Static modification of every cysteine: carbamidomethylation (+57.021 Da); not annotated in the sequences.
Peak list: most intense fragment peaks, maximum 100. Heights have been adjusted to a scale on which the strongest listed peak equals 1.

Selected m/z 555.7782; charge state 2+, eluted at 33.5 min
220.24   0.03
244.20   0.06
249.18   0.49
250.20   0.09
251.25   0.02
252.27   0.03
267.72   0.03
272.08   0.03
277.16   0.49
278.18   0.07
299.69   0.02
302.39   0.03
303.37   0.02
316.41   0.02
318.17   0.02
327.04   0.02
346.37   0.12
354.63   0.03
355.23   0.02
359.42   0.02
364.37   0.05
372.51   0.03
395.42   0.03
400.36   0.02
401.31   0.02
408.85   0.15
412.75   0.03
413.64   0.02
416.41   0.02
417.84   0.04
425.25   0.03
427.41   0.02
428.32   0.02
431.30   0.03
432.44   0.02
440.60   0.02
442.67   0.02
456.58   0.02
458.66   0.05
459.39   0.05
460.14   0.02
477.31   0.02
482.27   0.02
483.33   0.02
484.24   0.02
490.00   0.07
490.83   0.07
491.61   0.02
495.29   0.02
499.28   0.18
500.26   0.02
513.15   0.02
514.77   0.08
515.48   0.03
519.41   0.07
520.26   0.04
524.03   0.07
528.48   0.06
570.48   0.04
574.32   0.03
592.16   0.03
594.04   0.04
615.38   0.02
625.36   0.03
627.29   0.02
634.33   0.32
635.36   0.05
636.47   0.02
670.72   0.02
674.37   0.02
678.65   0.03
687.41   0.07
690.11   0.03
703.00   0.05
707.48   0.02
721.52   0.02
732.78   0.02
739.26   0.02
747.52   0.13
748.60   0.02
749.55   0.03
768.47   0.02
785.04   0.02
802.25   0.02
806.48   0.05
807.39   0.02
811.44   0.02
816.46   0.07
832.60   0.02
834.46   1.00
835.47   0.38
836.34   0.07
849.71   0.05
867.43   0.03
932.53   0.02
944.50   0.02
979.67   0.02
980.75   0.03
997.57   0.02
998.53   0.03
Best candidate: IYSLDM[Oxidation]QPK [0.99]
Chemical formula: C49H79N11O16S | Precursor error: -0.8 ppm | Bonds covered: 5 of 8 | Observed mass: 1109.542 Da
Fragment assignments: 834.46 [y(7)] | 249.18 [a(2)] | 277.16 [b(2)] | 835.47 [y(7) isotope] | 634.33 [y(5)] | 499.28 [y(8)^2] | 408.85 [y(7)-H2O^2] | 747.52 [y(6)] | 346.37 [b(3)-H2O] | 816.46 [y(7)-H2O] | 244.20 [y(2)] | 364.37 [b(3)] | 459.39 [b(4)-H2O] | 635.36 [y(5) isotope] | 574.32 [b(5)-H2O] | 867.43 [b(7)] | 748.60 [y(6) isotope] | 477.31 [b(4)] | 997.57 [y(8)]

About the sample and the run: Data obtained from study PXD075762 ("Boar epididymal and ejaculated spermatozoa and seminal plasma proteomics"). The biological source of the sample is Sus scrofa domesticus. Recorded for this sample: strain: Pietrain; material: epididymal spermatozoa; health: mature fertile; fraction: gel band 16; extract: SDS extraction, SDS-PAGE in-gel tryptic digest. The protein sample was treated with trypsin for digestion. Mass spectrometer: LTQ Orbitrap Velos. Fragmentation method: CID. Fragment m/z values are accurate only to about 0.5.